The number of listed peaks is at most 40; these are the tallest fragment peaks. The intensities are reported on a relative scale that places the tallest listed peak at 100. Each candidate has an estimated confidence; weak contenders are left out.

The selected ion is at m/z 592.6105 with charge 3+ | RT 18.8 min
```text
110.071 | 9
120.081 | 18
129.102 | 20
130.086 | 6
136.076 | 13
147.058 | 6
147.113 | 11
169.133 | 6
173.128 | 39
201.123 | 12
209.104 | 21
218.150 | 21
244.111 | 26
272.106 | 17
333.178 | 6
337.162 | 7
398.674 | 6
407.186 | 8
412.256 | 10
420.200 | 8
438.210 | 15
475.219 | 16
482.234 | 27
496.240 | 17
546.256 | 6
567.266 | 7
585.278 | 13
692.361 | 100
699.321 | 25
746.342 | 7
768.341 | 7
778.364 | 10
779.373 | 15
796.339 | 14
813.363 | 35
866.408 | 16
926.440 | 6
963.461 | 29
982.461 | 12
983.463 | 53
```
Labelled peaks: [(110.071, "immonium H"), (120.081, "immonium F"), (129.102, "y1-H2O"), (130.086, "y1-NH3"), (136.076, "immonium Y"), (147.113, "y1"), (201.123, "y2-NH3"), (209.104, "b2"), (218.150, "y2"), (244.111, "internal PC[+71.0371]-CO"), (272.106, "internal PC[+71.0371]"), (333.178, "y3"), (337.162, "b4"), (398.674, "b8-NH3²⁺"), (407.186, "b8²⁺"), (420.200, "b5-H2O"), (438.210, "b5"), (475.219, "internal PVYD"), (482.234, "y8²⁺"), (496.240, "y4"), (546.256, "internal PVYDA"), (567.266, "b6-H2O"), (585.278, "b6"), (692.361, "y6"), (699.321, "b7"), (796.339, "b8-NH3"), (813.363, "b8"), (866.408, "y7"), (963.461, "y8")]
Top candidate: AHGATFNNPC[+71.0371]PVYDAK
Probability correct: 0.90
Precursor mass error: -0.0 ppm
Explained intensity: 75%
Cleavages seen: 12 of 15
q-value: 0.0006
Protein: exo-alpha-sialidase (Amuc_0625, B2UPI5)
Residues whose order the peaks leave open: A1-H2, G3-A4, P11-V12

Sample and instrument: Organism: Akkermansia muciniphila ATCC BAA-835. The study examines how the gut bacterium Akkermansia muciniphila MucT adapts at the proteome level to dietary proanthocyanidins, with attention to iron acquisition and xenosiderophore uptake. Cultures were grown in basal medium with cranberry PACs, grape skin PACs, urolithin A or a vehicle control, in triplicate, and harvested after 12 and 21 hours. Proteins were cut into peptides with trypsin. The spectra come from Orbitrap Exploris 480, and fragmentation was by HCD.